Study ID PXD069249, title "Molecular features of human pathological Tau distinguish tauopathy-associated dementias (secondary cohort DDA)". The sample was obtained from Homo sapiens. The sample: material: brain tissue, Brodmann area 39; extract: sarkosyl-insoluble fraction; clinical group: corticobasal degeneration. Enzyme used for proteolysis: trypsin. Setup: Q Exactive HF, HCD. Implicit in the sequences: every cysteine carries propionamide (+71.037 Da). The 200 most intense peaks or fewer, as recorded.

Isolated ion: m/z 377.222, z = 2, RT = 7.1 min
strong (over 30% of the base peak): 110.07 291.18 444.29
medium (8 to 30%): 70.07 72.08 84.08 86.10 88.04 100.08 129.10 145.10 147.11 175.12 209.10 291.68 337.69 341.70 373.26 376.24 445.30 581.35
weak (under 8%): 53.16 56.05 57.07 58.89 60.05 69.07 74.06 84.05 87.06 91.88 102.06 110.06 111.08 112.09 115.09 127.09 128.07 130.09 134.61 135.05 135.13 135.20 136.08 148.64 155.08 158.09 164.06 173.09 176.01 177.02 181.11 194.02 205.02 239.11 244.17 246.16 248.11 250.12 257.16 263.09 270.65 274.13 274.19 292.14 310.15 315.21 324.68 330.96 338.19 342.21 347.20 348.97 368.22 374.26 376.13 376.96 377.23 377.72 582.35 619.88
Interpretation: ATHAVVR - 0.99
PTMs: none
Formula: C32H56N12O9
Calculated monoisotopic mass: 752.4293 Da
Matched intensity: 64%
Backbone bonds with an ion: 6 of 6
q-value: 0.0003
From protein: N(G),N(G)-dimethylarginine dimethylaminohydrolase 1 (DDAH1, O94760)
Residues whose order the peaks leave open: none
What each peak is: 72.08 is immonium V | 74.06 is immonium T | 110.07 is immonium H | 111.08 is immonium H isotope | 112.09 is immonium R-NH3 | 145.10 is a(2) | 155.08 is b(2)-H2O | 158.09 is y(1)-NH3 | 173.09 is b(2) | 175.12 is y(1) | 181.11 is internal-HA-CO | 209.10 is internal-HA | 239.11 is internal-TH | 257.16 is y(2)-NH3 | 274.19 is y(2) | 291.18 is y(5)^2+ | 291.68 is y(5)^2+ isotope | 292.14 is b(3)-H2O | 310.15 is b(3) | 341.70 is y(6)^2+ | 342.21 is y(6)^2+ isotope | 368.22 is p-H2O^2+ | 373.26 is y(3) | 377.23 is p^2+ | 444.29 is y(4) | 445.30 is y(4) isotope | 581.35 is y(5) | 582.35 is y(5) isotope